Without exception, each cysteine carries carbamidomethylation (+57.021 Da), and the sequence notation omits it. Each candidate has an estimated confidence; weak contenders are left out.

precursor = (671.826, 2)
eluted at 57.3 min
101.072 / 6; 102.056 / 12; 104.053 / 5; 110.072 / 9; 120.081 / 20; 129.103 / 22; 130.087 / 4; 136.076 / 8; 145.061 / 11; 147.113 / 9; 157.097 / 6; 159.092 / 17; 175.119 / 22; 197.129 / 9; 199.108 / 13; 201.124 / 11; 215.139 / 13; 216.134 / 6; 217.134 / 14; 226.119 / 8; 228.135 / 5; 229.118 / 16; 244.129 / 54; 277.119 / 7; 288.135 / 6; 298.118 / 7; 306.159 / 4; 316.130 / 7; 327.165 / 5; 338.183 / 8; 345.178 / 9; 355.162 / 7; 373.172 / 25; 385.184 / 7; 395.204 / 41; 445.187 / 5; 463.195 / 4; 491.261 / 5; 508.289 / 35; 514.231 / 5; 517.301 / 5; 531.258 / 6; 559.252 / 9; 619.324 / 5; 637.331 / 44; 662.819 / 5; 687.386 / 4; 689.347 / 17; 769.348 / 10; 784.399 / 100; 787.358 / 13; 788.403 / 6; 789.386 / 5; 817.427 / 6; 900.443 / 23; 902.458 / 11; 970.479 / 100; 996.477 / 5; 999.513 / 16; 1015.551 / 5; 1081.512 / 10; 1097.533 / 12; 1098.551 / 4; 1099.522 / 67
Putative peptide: SGVEWFEIGYR (confidence 0.99)
Share of listed intensity explained: 74% | Backbone bonds with an ion: 9 of 10 | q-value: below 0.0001 | Neutral mass: 1341.637 Da | Residues the ladder does not order: S1-G2
Fragment ions: y1 +R = 175.119; y2 +Y = 338.183; y3 +G = 395.204; y4 +I = 508.289; y5 +E = 637.331; y6 +F = 784.399; y7 +W = 970.479; y8 +E = 1099.522; b2 +SG = 145.061; b3 +V = 244.129; b4 +E = 373.172; b5 +W = 559.252; y4-NH3 = 491.261; y5-H2O = 619.324; y8-H2O = 1081.512; b3-H2O = 226.119; b4-H2O = 355.162; a3 = 216.134; a4 = 345.178; a5 = 531.258; prec-H2O++ = 662.819; internal GV-CO = 129.103; internal GV = 157.097; internal VE-CO = 201.124; internal VE = 229.118; internal FE = 277.119; internal EW-CO = 288.135; internal EW-H2O = 298.118; internal EW = 316.130; internal EWF-H2O = 445.187; internal EWF = 463.195; Imm-E = 102.056; Imm-F = 120.081; Imm-Y = 136.076; Imm-W = 159.092

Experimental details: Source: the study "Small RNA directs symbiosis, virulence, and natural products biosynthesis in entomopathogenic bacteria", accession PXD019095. The sample is from Photorhabdus laumondii. Peptides were produced with trypsin as the protease. Mass spectrometer used: Q Exactive.